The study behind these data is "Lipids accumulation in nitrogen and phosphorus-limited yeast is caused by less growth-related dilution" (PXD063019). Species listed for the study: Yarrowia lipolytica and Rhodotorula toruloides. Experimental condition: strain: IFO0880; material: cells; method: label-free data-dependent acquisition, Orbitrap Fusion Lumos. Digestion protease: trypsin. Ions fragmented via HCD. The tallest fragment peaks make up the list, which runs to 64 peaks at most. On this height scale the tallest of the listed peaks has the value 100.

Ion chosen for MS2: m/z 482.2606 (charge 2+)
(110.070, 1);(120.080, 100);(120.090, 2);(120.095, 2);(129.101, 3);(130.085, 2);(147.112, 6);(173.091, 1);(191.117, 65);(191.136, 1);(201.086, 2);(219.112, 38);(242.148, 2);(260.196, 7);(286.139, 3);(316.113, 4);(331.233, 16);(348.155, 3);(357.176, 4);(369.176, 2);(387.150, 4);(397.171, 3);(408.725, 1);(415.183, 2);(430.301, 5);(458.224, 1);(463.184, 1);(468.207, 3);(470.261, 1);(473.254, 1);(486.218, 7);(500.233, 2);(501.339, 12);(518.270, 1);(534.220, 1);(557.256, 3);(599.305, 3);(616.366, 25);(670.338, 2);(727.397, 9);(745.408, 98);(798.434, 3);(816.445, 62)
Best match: FAEDAVALK
Match confidence: 99%
PTMs: none
Theoretical neutral mass: 962.5073 Da
Intensity explained: 93%
Backbone bonds with an ion: 8 of 8
Ion assignments:
(110.070, 1) "unknown";(120.080, 100) "imm(F)";(120.090, 2) "unknown";(120.095, 2) "unknown";(129.101, 3) "y1-H2O";(130.085, 2) "y1-NH3";(147.112, 6) "y1";(173.091, 1) "int(AE-CO)";(191.117, 65) "a2";(191.136, 1) "unknown";(201.086, 2) "int(AE)";(219.112, 38) "b2";(242.148, 2) "int(AVA)";(260.196, 7) "y2";(286.139, 3) "int(DAV)";(316.113, 4) "int(AED)";(331.233, 16) "y3";(348.155, 3) "b3";(357.176, 4) "int(DAVA)";(369.176, 2) "unknown";(387.150, 4) "int(AEDA)";(397.171, 3) "unknown";(408.725, 1) "y8²⁺";(415.183, 2) "int(EDAV)";(430.301, 5) "y4";(458.224, 1) "unknown";(463.184, 1) "b4";(468.207, 3) "unknown";(470.261, 1) "unknown";(473.254, 1) "parent-H2O²⁺";(486.218, 7) "unknown";(500.233, 2) "unknown";(501.339, 12) "y5";(518.270, 1) "unknown";(534.220, 1) "b5";(557.256, 3) "unknown";(599.305, 3) "unknown";(616.366, 25) "y6";(670.338, 2) "unknown";(727.397, 9) "y7-H2O";(745.408, 98) "y7";(798.434, 3) "y8-H2O";(816.445, 62) "y8"